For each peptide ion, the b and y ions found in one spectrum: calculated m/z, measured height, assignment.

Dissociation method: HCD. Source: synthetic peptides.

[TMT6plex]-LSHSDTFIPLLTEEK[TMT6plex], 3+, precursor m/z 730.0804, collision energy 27
368.208[20](y4++)  376.276[140](y1)  385.206[60](b5++)  424.750[20](y5++)  435.730[320](b6++)
505.318[270](y2)  509.264[1000](b7++)  529.818[900](y7++)  565.806[750](b8++)  567.345[20](b3)
586.360[60](y8++)  614.332[190](b9++)  634.361[200](y3)  670.874[220](b10++)  727.416[60](b11++)
735.409[410](y4)  777.940[20](b12++)  848.493[150](y5)  870.452[20](b6)  961.577[40](y6)
1017.520[100](b7)  1058.630[480](y7)  1130.604[320](b8)  1171.714[10](y8)

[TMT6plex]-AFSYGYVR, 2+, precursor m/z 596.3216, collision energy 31
175.119[980](y1)  274.187[40](y2)  301.207[180](b1)  448.276[100](b2)  494.272[50](y4)
535.308[200](b3)  657.336[80](y5)  698.371[140](b4)  744.367[220](y6)  755.393[930](b5)
891.436[450](y7)  918.456[1000](b6)  1017.524[390](b7)

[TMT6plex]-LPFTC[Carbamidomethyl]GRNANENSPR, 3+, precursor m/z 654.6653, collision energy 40
175.119[460](y1)  180.106[10](y3++)  272.172[240](y2)  343.254[1000](b1)  359.204[110](y3)
440.307[60](b2)  473.247[260](y4)  531.292[60](b7++)  557.771[60](y10++)  587.375[300](b3)
602.289[90](y5)  623.832[30](b9++)  637.786[30](y11++)  680.853[100](b10++)  688.310[50](y12++)
688.423[150](b4)  716.332[130](y6)  745.375[130](b11++)  761.844[60](y13++)  787.369[200](y7)
810.371[560](y14++)  845.912[30](b13++)  848.454[50](b5)  901.412[250](y8)

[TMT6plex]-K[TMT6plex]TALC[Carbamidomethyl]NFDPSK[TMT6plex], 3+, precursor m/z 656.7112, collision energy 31
280.684[82](y3++)  294.218[24](b1++)  344.742[24](b2++)  376.276[71](y1)  380.260[82](b3++)
436.802[94](b4++)  463.308[59](y2)  516.817[118](b5++)  560.361[812](y3)  573.839[259](b6++)
587.428[24](b1)  647.373[177](b7++)  675.387[153](y4)  704.887[1000](b8++)  759.513[24](b3)
796.929[24](b10++)  822.456[59](y5)  872.597[35](b4)  936.499[35](y6)  1032.628[12](b5)
1096.529[35](y7)  1146.671[24](b6)  1209.614[12](y8)  1408.766[59](b8)

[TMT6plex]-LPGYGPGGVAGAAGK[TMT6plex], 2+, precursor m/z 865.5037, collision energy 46
343.254[1000](b1)  376.276[290](y1)  433.297[470](y2)  440.307[80](b2)  497.328[170](b3)
504.334[330](y3)  575.371[130](y4)  632.393[410](y5)  660.392[50](b4)  703.430[280](y6)
717.413[60](b5)  802.498[40](y7)  859.520[50](y8)  871.488[10](b7)  916.541[40](y9)
928.509[30](b8)  1013.594[40](y10)  1070.616[30](y11)

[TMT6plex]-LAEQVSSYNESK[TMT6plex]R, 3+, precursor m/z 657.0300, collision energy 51
175.119[630](y1)  266.692[20](y2++)  310.208[40](y3++)  343.254[810](b1)  374.729[10](y4++)
414.291[810](b2)  532.377[40](y2)  543.334[1000](b3)  600.315[10](y8++)  619.409[70](y3)
671.393[630](b4)  748.451[20](y4)  770.461[90](b5)  857.493[60](b6)  862.494[30](y5)
944.525[20](b7)  1112.590[20](y7)  1199.622[50](y8)  1298.690[10](y9)

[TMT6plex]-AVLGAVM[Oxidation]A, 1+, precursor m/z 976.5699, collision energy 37
237.090[40](y2)  301.207[1000](b1)  336.159[30](y3)  400.276[620](b2)  513.360[290](b3)
570.381[450](b4)  641.418[850](b5)  740.487[140](b6)

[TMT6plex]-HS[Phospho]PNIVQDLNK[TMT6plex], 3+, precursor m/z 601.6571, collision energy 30
302.205[20](y3++)  367.229[90](b1)  373.165[780](b4++)  376.276[280](y1)  423.748[50](y5++)
429.707[1000](b5++)  473.282[60](y6++)  479.241[210](b6++)  490.319[670](y2)  534.227[70](b2)
543.271[110](b7++)  600.784[430](b8++)  603.403[320](y3)  718.430[440](y4)  745.323[130](b4)
846.488[440](y5)  858.407[160](b5)  945.557[90](y6)  957.476[130](b6)  1058.641[10](y7)
1085.534[10](b7)  1200.561[10](b8)

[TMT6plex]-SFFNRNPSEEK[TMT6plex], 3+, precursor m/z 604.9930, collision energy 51
317.202[970](b1)  376.276[430](y1)  409.727[10](y5++)  441.245[70](b5++)  464.271[1000](b2)
505.318[240](y2)  611.339[410](b3)  634.361[150](y3)  721.393[240](y4)  725.382[360](b4)
818.446[200](y5)  881.483[30](b5)  932.489[40](y6)  995.526[20](b6)